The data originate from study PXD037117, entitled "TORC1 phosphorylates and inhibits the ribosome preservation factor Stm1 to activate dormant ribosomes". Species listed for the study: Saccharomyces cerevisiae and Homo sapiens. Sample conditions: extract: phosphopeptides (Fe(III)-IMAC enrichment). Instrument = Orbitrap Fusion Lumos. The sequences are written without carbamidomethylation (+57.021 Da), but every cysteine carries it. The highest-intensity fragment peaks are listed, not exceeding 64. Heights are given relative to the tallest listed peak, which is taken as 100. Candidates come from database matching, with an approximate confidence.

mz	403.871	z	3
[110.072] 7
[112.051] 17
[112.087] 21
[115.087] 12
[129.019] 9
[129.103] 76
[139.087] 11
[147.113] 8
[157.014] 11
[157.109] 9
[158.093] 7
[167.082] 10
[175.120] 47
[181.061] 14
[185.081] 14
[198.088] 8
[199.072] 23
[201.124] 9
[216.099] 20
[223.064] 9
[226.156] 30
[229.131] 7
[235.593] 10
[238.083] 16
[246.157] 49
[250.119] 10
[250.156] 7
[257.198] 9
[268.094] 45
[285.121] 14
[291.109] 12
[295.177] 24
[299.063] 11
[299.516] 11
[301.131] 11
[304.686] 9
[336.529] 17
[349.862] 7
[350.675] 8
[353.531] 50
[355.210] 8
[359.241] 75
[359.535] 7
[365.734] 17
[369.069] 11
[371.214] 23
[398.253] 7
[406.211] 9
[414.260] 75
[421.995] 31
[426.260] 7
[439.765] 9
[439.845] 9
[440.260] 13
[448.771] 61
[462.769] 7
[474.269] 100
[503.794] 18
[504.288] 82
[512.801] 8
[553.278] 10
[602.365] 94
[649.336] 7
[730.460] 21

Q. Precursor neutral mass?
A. Mass (neutral) 1208.591 Da, computed as (m/z − 1.00728) × 3.

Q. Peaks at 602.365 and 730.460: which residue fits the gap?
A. Difference 128.095, in line with lysine (K) (residue mass 128.095).

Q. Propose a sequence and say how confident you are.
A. SQS(ph)PKKDIAR (confidence 99%)

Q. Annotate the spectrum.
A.
mz,ion
474.269,y4
602.365,y5
359.241,y3
414.260,y7^2
448.771,y8-98^2
246.157,y2
175.120,y1
226.156,internal-PK
371.214,prec-98^3
199.072,b2-17
730.460,y6
112.087,immonium R-17
216.099,b2
365.734,y6^2
285.121,b3-98
553.278,y9-17^2
157.109,y1-18
257.198,internal-KK
198.088,b2-18
512.801,y9-98^2
229.131,y2-17
158.093,y1-17

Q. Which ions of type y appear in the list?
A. y1, y2, y3, y4, y5, y6 and y7.

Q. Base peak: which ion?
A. m/z 474.269, ion y4, the last 4 residues (DIAR), charge 1+.

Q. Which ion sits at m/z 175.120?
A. m/z 175.120, ion y1, the last residue (R), charge 1+.